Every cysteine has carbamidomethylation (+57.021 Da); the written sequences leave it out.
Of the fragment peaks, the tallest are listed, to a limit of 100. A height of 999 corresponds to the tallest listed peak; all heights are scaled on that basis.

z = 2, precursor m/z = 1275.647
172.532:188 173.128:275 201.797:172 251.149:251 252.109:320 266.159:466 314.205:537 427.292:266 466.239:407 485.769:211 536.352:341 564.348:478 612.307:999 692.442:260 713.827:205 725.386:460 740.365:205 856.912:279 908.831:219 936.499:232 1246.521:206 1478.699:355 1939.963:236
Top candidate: SILLHKEDNNQADYAIIHNTLQ
Confidence: 90%
Runners-up: none in contention
Molecular formula: C111H176N32O37
Backbone bonds with an ion: 9 of 21
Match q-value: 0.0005
Species: Flavobacterium johnsoniae
Observed mass: 2549.279 Da
Peptide ends: one end was not made by the enzyme
Order not fixed by the main ion series: S1-L3, E7-D8, N9-D13, Y14-A15, H18-Q22
Labelled peaks: 612.307: y5, 314.205: b3, 564.348: b5, 266.159: int(HK), 725.386: y6, 466.239: int(IHNT), 1478.699: b13, 536.352: a5, 252.109: int(HN), 856.912: b15++, 173.128: a2, 427.292: b4, 692.442: b6, 251.149: int(LH), 936.499: b8

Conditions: The sample comes from Flavobacterium johnsoniae UW101. Conditions of this sample: strain: UW101; material: soluble fraction; extract: SDS-PAGE gel bands, trypsin digest. The peptides result from digestion with trypsin. Instrument: Orbitrap Fusion Lumos.